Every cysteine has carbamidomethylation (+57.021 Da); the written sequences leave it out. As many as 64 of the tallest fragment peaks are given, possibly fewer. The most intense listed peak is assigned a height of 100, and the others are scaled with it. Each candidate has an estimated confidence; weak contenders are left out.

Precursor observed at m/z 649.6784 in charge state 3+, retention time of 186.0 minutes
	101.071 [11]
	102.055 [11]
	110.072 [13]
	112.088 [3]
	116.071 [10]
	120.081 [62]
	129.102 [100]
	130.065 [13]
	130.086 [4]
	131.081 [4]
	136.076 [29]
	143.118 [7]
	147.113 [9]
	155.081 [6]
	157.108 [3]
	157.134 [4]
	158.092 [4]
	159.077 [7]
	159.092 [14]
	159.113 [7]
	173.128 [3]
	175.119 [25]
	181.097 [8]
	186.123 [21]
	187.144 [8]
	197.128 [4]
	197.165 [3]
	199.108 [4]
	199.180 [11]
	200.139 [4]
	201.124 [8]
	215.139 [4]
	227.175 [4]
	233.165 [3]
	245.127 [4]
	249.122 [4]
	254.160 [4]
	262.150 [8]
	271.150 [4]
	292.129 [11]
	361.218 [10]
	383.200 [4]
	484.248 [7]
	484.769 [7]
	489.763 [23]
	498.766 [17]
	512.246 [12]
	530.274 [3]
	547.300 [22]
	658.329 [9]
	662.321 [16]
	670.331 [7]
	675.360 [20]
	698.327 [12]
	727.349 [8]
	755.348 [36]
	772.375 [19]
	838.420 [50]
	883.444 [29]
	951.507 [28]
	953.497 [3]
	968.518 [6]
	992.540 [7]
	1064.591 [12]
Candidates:
- RPEEWGKLIYQWVSR	99%
PTMs: none | Monoisotopic mass: 1946.0163 Da | Error: -1.5 ppm | Explained intensity: 56% | Cleavages seen: 13 of 14 | Protein match: Vacuolar protein-sorting-associated protein 25 (VPS25, Q9BRG1) | Residues: 103-117 | Taxon: Homo sapiens
Ions assigned: 175.119 = y1+ | 262.150 = y2+ | 361.218 = y3+ | 547.300 = y4+ | 675.360 = y5+ | 838.420 = y6+ | 951.507 = y7+ | 1064.591 = y8+ | 254.160 = b2+ | 383.200 = b3+ | 512.246 = b4+ | 698.327 = b5+ | 755.348 = b6+ | 883.444 = b7+ | 498.766 = b8++ | 157.108 = y1-H2O+ | 158.092 = y1-NH3+ | 245.127 = y2-NH3+ | 530.274 = y4-NH3+ | 658.329 = y5-NH3+ | 489.763 = b8-H2O++ | 670.331 = a5+ | 727.349 = a6+ | 186.123 = int(GK) | 199.180 = int(LI-CO) | 227.175 = int(LI) | 292.129 = int(YQ) | 101.071 = Q immonium | 102.055 = E immonium | 112.088 = R-NH3 immonium | 136.076 = Y immonium | 159.092 = W immonium

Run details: Taxon: Homo sapiens. The digestion used trypsin. Peptide fragmentation: HCD.